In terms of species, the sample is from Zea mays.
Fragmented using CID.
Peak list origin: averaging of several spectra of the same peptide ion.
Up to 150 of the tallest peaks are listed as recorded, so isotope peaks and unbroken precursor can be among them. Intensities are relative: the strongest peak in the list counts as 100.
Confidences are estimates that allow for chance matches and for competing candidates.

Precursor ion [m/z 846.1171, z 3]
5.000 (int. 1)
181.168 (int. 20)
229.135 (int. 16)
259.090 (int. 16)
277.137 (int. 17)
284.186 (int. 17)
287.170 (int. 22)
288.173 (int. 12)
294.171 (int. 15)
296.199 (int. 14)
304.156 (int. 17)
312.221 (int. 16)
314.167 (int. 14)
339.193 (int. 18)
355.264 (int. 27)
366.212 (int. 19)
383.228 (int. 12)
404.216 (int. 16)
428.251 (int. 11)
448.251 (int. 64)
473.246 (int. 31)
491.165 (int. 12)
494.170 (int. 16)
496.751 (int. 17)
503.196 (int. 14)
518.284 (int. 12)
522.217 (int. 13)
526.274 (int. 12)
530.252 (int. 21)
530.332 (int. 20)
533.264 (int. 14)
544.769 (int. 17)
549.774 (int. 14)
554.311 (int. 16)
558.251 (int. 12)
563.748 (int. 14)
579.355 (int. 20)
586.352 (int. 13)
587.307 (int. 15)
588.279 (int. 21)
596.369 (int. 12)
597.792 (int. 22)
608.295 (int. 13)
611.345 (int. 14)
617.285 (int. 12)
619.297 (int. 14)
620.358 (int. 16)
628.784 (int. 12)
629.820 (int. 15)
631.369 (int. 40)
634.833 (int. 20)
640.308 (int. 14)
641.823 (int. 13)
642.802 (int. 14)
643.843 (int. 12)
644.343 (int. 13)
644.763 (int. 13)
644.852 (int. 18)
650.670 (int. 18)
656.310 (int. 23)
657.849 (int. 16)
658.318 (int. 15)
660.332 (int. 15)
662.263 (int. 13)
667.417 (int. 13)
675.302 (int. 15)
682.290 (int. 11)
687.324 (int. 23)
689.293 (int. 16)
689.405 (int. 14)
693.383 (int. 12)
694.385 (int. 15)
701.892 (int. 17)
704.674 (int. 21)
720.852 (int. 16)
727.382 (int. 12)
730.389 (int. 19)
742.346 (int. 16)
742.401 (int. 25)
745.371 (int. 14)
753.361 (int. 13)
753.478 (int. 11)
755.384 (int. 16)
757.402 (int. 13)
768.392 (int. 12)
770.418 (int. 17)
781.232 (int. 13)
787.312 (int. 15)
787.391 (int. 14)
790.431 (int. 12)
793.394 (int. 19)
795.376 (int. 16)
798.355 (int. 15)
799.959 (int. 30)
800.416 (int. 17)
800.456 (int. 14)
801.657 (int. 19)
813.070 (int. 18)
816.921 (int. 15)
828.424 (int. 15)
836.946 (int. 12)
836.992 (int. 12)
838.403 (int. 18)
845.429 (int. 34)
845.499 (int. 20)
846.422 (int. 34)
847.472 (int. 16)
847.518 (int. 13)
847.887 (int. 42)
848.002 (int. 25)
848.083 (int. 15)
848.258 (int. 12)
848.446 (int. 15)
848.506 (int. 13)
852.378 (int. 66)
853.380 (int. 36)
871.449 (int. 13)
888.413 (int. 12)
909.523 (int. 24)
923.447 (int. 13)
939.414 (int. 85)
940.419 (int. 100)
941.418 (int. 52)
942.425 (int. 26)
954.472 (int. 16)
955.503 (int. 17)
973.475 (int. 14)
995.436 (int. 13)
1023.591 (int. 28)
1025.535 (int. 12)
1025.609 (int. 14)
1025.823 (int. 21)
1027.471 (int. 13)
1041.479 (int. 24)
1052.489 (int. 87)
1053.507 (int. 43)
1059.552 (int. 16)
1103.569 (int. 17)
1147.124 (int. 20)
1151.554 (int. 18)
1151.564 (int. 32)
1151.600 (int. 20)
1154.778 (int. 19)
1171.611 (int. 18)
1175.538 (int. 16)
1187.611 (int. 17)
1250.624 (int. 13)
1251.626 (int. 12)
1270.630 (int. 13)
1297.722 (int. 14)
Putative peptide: GLIVFTGSESPVVVVLSGSMEPGFK - 0.99
Modified residues: none | Monoisotopic mass: 2535.3295 Da | Explained intensity: 28%
Annotated peaks:
m/z 940.419: y9 isotope
m/z 1052.489: y10
m/z 939.414: y9
m/z 852.378: y8
m/z 448.251: y4
m/z 941.418: y9 2nd isotope
m/z 1053.507: y10 isotope
m/z 631.369: b6
m/z 853.380: y8 isotope
m/z 1151.564: y11
m/z 942.425: y9 3rd isotope
m/z 530.332: b5
m/z 284.186: b3
m/z 1187.611: b12
m/z 312.221: VVL internal
m/z 795.376: y7
m/z 816.921: y16^2
m/z 294.171: y2
m/z 973.475: b10-H2O
m/z 757.402: b8-H2O
m/z 1250.624: y12
m/z 1251.626: y12 isotope
m/z 617.285: y12-NH3^2
m/z 383.228: SPVV internal